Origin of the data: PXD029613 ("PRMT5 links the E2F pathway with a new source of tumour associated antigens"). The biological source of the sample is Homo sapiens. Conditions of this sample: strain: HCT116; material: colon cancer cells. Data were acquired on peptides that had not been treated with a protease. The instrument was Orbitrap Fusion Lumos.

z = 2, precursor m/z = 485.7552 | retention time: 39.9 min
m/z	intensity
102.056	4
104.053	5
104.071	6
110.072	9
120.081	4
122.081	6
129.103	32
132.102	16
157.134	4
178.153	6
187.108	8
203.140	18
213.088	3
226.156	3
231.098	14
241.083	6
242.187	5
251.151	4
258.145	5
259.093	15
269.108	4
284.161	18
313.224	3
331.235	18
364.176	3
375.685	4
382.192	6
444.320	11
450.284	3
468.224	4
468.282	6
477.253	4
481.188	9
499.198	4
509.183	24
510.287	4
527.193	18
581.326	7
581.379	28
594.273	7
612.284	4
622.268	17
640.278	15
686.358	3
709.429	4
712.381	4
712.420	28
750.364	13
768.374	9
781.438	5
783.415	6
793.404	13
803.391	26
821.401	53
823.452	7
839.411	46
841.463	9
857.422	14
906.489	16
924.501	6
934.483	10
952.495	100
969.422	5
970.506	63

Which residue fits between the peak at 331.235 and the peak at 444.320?
Gap 113.085: leucine or isoleucine (L/I), residue mass 113.084.

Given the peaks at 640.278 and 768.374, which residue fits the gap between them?
Taking the difference yields 128.096, in agreement with lysine (K), residue mass 128.095.

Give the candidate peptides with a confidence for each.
{"EEMHIKAI": "very strong, 99%"}

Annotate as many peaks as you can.
m/z 132.102: y1
m/z 203.140: y2
m/z 331.235: y3
m/z 444.320: y4
m/z 581.379: y5
m/z 712.420: y6
m/z 841.463: y7
m/z 259.093: b2
m/z 527.193: b4
m/z 640.278: b5
m/z 768.374: b6
m/z 839.411: b7
m/z 313.224: y3-H2O
m/z 823.452: y7-H2O
m/z 241.083: b2-H2O
m/z 509.183: b4-H2O
m/z 622.268: b5-H2O
m/z 750.364: b6-H2O
m/z 375.685: b6-H2O++
m/z 821.401: b7-H2O
m/z 102.056: a1
m/z 231.098: a2
m/z 499.198: a4
m/z 612.284: a5
m/z 970.506: parent
m/z 242.187: internal IK
m/z 251.151: internal HI
m/z 269.108: internal MH
m/z 382.192: internal MHI
m/z 450.284: internal HIKA
m/z 510.287: internal MHIK
m/z 104.053: immonium M
m/z 110.072: immonium H

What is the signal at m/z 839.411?
m/z 839.411 is assigned as b7, that is, the first 7 residues (EEMHIKA), charge 1+.

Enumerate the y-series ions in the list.
y1, y2, y3, y4, y5, y6 and y7.

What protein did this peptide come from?
Amyloid protein-binding protein 2 (APPBP2, Q92624), residues 449 to 456.